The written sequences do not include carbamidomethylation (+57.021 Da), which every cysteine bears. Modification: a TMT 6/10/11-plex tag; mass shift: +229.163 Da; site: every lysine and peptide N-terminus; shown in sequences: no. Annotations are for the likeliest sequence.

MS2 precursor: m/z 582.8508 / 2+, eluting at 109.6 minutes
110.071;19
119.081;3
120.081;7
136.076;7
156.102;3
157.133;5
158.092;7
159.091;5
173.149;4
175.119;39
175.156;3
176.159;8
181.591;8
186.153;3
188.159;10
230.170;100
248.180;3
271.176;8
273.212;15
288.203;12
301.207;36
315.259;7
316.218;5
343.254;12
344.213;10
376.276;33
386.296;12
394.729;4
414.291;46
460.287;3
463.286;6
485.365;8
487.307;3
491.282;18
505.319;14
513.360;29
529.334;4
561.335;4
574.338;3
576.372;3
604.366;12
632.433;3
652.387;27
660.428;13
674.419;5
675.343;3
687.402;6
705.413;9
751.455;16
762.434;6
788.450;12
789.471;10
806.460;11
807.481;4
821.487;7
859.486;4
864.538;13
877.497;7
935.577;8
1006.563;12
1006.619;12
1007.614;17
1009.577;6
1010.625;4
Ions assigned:
mz,ion
175.119,y1 +R
288.203,y2 +I
460.287,y4 +TA
561.335,y5 +T
674.419,y6 +L
821.487,y7 +F
344.213,b1 +N
491.282,b2 +F
604.366,b3 +L
705.413,b4 +T
806.460,b5 +T
877.497,b6 +A
158.092,y1-NH3
271.176,y2-NH3
687.402,b4-H2O
788.450,b5-H2O
859.486,b6-H2O
316.218,a1
463.286,a2
576.372,a3
574.338,precursor-NH3++
120.081,Imm-F
230.170,tag ion
Best hit: NFLTTAIR 99%
Formula: C50[13C]4H90N13[15N]O14
Calculated mass: 1163.6865 Da
Matched intensity: 39%
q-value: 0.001
From protein: Sterol-4-alpha-carboxylate 3-dehydrogenase, decarboxylating (NSDHL, A0A8D0PJG2)
Location: 192-199
Species: Sus scrofa

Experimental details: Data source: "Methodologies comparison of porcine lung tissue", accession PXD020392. The sample comes from Sus scrofa domesticus. Recorded for this sample: material: lung tissue; tmt mix: control and hydrogen sulfide inhalation lung samples; fraction: fraction 4. The enzyme used for digestion was trypsin. The instrument in this experiment was Orbitrap Fusion Lumos; ions were fragmented by HCD.